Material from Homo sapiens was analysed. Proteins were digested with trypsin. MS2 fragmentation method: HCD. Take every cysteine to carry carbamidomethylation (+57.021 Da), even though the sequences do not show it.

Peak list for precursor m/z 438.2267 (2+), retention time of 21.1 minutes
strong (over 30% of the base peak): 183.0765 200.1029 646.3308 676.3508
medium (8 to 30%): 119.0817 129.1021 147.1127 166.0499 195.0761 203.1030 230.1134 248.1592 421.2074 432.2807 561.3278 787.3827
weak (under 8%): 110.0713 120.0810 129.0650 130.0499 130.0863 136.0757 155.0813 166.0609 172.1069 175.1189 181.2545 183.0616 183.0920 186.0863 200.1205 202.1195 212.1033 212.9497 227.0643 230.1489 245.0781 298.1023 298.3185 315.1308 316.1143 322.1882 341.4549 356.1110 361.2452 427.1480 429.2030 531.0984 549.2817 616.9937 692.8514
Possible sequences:
1. AQDEALTK (confidence 0.99)
Calculated mass: 874.4396 Da; Precursor error: -0.9 ppm; Species: Homo sapiens
Fragment matches: 147.1127 y_1, 248.1592 y_2, 361.2452 y_3, 432.2807 y_4, 561.3278 y_5, 676.3508 y_6, 200.1029 b_2, 315.1308 b_3, 129.1021 y_1-H2O, 130.0863 y_1-NH3, 230.1489 y_2-H2O, 787.3827 y_7-NH3, 183.0765 b_2-NH3, 298.1023 b_3-NH3, 427.1480 b_4-NH3, 172.1069 a_2, 227.0643 int DE-H2O, 245.0781 int DE, 316.1143 int DEA